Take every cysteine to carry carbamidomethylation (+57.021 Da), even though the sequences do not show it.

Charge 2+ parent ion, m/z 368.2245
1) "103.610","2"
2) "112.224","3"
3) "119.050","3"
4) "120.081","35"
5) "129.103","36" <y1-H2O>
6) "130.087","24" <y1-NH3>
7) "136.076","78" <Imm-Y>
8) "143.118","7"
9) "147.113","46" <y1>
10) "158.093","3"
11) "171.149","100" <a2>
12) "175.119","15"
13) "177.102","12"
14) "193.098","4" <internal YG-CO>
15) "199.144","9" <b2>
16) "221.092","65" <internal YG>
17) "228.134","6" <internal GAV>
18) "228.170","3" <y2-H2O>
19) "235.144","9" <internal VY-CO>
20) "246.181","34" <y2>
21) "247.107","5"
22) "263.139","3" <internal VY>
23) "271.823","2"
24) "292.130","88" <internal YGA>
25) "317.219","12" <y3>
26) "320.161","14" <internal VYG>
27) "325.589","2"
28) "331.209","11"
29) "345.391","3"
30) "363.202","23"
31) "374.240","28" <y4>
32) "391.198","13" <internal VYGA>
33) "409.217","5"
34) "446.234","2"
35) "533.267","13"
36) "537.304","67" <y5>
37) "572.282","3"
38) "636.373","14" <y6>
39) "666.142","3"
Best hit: VVYGAVK, probability 99%
Modified residues: none
Molecular formula: C35H58N8O9
Cleavages seen: 6 of 6
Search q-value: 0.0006
Observed mass: 734.434 Da
Order not fixed by the main ion series: none

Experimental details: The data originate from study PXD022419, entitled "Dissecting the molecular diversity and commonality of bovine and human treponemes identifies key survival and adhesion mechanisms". Recorded for this sample: organism: Treponema pedis; material: cell pellet. Protease used: trypsin. Spectra were acquired on Q Exactive.